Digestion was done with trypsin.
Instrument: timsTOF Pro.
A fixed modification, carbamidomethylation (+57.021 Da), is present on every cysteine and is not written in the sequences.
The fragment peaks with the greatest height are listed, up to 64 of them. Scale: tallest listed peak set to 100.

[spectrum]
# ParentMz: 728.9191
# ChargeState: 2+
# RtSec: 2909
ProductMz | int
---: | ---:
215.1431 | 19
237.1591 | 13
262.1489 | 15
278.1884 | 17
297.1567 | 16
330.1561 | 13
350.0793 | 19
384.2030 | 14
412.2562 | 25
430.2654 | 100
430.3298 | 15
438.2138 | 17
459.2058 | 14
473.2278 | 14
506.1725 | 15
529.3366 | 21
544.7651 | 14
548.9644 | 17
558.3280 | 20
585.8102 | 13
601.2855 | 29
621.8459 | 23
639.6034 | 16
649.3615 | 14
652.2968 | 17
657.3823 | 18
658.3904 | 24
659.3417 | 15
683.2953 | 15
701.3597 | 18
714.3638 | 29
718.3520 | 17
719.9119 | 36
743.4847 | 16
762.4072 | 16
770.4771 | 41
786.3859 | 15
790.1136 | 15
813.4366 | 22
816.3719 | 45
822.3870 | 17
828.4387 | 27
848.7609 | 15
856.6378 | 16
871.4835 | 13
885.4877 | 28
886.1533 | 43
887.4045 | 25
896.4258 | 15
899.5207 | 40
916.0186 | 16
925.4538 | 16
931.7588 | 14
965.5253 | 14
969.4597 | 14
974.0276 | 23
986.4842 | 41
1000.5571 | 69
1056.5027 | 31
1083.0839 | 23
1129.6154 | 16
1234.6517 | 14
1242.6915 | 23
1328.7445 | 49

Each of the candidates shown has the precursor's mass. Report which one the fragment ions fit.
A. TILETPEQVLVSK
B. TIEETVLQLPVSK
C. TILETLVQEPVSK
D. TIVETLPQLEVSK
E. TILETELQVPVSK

TILETELQVPVSK (E).

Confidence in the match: 0.99
Fragment ions:
y4	430.2654
y9	1000.5571
y7	770.4771
y8	899.5207
precursor-H2O^2	719.9119
y4-H2O	412.2562
y11	1242.6915
y11^2	621.8459
y5	529.3366
b2	215.1431
y6	657.3823
y10	1129.6154